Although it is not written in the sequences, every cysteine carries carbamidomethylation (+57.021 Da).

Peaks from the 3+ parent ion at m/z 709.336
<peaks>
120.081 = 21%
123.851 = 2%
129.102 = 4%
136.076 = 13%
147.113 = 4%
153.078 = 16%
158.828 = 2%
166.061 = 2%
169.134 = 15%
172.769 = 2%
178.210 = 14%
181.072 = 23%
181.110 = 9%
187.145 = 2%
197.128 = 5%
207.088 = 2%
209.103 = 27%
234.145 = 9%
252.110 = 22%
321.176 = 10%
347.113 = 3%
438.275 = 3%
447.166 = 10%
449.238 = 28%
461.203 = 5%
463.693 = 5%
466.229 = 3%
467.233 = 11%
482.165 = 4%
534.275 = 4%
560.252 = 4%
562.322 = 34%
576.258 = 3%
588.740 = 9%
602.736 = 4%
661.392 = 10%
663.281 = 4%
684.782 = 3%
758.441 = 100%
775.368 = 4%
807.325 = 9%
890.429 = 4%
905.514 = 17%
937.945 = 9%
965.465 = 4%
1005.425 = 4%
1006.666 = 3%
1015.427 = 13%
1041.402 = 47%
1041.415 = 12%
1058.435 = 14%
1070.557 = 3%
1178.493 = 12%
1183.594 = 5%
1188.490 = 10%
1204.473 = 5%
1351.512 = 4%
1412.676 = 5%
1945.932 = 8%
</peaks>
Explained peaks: y1 +K (147.11); y2 +S (234.15); y3 +S (321.18); y5 +GA (449.24); y6 +L (562.32); y7 +V (661.39); y8 +P (758.44); y9 +F (905.51); y11 +DY (1183.59); y13 +ND (1412.68); y14^2 +H (775.37); y17^2 +PDI (937.95); y18 +A (1945.93); b1 +(+43.01)-H (181.07); b2 +A (252.11); b9 (1058.44); b11^2 +YF (684.78); y1-H2O (129.10); b8-NH3^2 (463.69); b9-NH3 (1041.40); b10-NH3 (1204.47); b10-NH3^2 (602.74); b11-NH3 (1351.51); a1 (153.08); internal-PV-CO (169.13); internal-PV (197.13); internal-HNDD (482.17); imm(F) (120.08); imm(Y) (136.08)
Hits:
1. (+43.01)-HAPDIHNDDYFPVLGASSK 0.85
2. something unlisted 0.15
Cleavages seen: 14 of 18 | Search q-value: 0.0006 | Protein match: Protein CDV3 homolog (LOC113504094, A0A7E5WMP0) | Position in protein: 158-176 | Stretches of unproven order: P3-I5, N7-D8, G15-A16

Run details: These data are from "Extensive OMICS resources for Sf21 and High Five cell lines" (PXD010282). Species listed for the study: Spodoptera frugiperda and Trichoplusia ni. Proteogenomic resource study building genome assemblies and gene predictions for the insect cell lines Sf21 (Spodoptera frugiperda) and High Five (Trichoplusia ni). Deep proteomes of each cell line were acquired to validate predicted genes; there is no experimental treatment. Conditions of this sample: strain: High Five; material: cells; extract: tryptic peptides, high pH reversed-phase prefractionated; method: MaxQuant Andromeda peak list, HCD FTMS. Digestion enzyme: trypsin. The software merged each recognised isotope cluster into one peak at charge 1.